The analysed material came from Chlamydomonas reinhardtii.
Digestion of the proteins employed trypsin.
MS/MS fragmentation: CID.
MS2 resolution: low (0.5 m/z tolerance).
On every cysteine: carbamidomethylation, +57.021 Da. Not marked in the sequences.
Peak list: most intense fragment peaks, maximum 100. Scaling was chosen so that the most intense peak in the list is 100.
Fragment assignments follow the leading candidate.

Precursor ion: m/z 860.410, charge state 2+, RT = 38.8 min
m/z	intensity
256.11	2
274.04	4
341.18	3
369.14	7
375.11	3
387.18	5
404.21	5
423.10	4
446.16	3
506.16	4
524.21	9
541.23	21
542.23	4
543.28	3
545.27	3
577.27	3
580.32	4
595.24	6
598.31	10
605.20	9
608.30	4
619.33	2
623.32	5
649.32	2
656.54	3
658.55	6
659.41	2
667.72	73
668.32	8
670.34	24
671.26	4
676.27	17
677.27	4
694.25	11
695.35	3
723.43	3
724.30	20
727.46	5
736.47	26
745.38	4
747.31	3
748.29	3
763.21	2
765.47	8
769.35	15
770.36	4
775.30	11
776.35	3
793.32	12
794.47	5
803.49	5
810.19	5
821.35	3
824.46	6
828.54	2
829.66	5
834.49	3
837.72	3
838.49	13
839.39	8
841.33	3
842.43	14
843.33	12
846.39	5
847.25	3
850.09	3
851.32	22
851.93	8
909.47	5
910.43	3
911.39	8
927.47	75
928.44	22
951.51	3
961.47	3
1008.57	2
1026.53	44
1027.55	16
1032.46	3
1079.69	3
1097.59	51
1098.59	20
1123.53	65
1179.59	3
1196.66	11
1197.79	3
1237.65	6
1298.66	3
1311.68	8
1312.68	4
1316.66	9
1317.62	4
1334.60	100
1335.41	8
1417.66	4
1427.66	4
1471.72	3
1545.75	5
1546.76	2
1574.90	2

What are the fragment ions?
y3 at 404.21; y4 at 541.23; y5 at 670.34; y6 at 769.35; y8 at 927.47; y9 at 1026.53; y10 at 1097.59; y11 at 1196.66; y12 at 1311.68; y13 at 1471.72; y13++ at 736.47; b4 at 524.21; b5 at 623.32; b6 at 694.25; b7 at 793.32; b9 at 951.51; b12 at 1316.66; b13 at 1417.66; b14 at 1545.75; y3-NH3 at 387.18; y7-H2O at 838.49; y8-H2O at 909.47; y9-H2O at 1008.57; b4-H2O at 506.16; b5-H2O at 605.20; b6-H2O at 676.27; b7-H2O at 775.30; b8-H2O at 846.39; b10-H2O at 1032.46; b12-H2O at 1298.66; a5 at 595.24; p-H2O++ at 851.32; y4 iso1 at 542.23; y5 iso1 at 671.26; b6 iso1 at 695.35; y6 iso1 at 770.36; b7-H2O iso1 at 776.35; b7 iso1 at 794.47; b8-H2O iso1 at 847.25; y8 iso1 at 928.44; y9 iso1 at 1027.55; y10 iso1 at 1098.59; y11 iso1 at 1197.79; y12 iso1 at 1312.68; b12 iso1 at 1317.62; b14 iso1 at 1546.76

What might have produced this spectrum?
TFCDVAVASVEHTQR
Confidence in the match: 0.99

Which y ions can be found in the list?
y3, y4, y5, y6, y8, y9, y10, y11, y12 and y13.

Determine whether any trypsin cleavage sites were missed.
No.

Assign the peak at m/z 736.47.
At m/z 736.47: y13++, corresponding to the last 13 residues (CDVAVASVEHTQR), charge 2+.